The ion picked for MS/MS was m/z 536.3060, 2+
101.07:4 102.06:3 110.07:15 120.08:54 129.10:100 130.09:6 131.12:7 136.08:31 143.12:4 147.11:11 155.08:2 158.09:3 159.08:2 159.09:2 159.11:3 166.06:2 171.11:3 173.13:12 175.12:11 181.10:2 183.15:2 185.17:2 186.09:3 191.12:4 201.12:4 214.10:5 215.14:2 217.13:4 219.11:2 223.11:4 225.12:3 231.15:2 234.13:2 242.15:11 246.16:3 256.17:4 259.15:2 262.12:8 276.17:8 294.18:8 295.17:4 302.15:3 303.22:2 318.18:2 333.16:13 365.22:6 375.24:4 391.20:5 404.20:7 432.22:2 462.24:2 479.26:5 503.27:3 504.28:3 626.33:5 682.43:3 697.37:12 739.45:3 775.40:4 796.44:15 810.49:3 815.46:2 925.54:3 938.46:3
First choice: FKVAFNAFK
Match confidence: 99%
PTMs: none
Calculated mass: 1070.5913 Da
Precursor mass error: +5.7 ppm
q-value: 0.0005
Neutral mass: 1070.597 Da
Order not fixed by the main ion series: F1-K2
Explained peaks: 147.11 y1; 294.18 y2; 365.22 y3; 479.26 y4; 626.33 y5; 697.37 y6; 796.44 y7; 276.17 b2; 375.24 b3; 129.10 y1-H2O; 130.09 y1-NH3; 462.24 y4-NH3; 259.15 b2-NH3; 318.18 int(VAF); 333.16 int(AFN); 404.20 int(AFNA); 432.22 int(VAFN); 120.08 imm F

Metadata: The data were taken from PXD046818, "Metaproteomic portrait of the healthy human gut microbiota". Conditions of this sample: organism: human gut metagenome; material: feces; clinical group: healthy. Digested with trypsin. Setup: orbitrap, HCD.